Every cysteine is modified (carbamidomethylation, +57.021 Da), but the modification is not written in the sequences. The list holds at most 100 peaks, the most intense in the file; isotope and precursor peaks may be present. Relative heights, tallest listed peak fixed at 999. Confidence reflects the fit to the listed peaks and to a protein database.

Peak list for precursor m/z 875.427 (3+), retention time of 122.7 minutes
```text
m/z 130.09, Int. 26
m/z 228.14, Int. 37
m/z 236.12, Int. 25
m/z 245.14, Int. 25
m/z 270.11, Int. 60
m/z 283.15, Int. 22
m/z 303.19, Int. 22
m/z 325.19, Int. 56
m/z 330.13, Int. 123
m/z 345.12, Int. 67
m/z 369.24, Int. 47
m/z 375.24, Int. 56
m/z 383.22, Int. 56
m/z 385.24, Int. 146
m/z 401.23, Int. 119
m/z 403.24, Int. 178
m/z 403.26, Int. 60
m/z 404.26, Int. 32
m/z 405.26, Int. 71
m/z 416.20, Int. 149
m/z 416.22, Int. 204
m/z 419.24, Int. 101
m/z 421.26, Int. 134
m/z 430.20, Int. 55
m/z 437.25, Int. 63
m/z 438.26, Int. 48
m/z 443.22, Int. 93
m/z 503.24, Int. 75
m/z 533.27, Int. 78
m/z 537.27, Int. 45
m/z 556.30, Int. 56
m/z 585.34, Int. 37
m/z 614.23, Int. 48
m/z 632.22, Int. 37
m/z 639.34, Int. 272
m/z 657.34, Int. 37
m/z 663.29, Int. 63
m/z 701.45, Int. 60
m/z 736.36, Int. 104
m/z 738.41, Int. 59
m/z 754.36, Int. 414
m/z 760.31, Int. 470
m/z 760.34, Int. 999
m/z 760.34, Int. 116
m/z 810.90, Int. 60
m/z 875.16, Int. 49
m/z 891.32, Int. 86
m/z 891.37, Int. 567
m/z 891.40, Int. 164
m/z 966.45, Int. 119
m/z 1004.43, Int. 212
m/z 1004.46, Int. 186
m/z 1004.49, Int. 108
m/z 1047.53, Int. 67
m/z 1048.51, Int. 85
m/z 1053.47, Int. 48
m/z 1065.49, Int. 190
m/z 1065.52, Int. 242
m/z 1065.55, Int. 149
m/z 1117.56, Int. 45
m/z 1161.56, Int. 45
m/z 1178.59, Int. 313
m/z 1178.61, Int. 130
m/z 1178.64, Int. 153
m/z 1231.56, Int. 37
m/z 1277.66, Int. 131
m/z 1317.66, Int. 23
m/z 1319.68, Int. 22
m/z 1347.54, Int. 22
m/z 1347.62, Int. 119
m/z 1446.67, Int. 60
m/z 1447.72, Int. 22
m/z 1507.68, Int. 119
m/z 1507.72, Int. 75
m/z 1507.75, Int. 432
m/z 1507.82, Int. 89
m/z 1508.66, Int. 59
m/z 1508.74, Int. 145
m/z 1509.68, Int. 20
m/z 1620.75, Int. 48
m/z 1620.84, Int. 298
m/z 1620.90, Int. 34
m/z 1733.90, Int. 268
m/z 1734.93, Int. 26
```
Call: TSGPSPLNPDVIVDDLLMPCSPGDK
P(correct): 99%
Could also be: n/a
Modified residues: only the fixed ones
Formula: C112H182N28O40S2
Calculated monoisotopic mass: 2623.2510 Da
Explained intensity: 46%
Organism: Fasciola hepatica
Neutral mass: 2623.259 Da
Order not shown by the fragments: T1-S5, P6-D10, P22-K25
Identified fragments:
416.22  y4
503.24  y5
663.29  y6
760.34  y7
891.37  y8
1004.46  y9
1117.56  y10
1347.62  y12
1446.67  y13
430.20  b5
966.45  b10
1065.52  b11
1178.61  b12
1277.66  b13
1507.72  b15
1620.84  b16
1733.90  b17
130.09  y1-17
736.36  b8-18
1047.53  b11-18
1048.51  b11-17
1161.56  b12-17
270.11  internal-PGD
330.13  internal-VDD
345.12  internal-PCS
443.22  internal-IVDD
537.27  internal-PLNPD
614.23  internal-PCSPGD
639.34  internal-PDVIVD

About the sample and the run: Species of origin: Fasciola hepatica. Sample conditions: material: extracellular vesicles from excretory-secretory products; time: adult stage, 5 h culture; extract: gravity flow dialysis isolation. Protein cleavage by trypsin.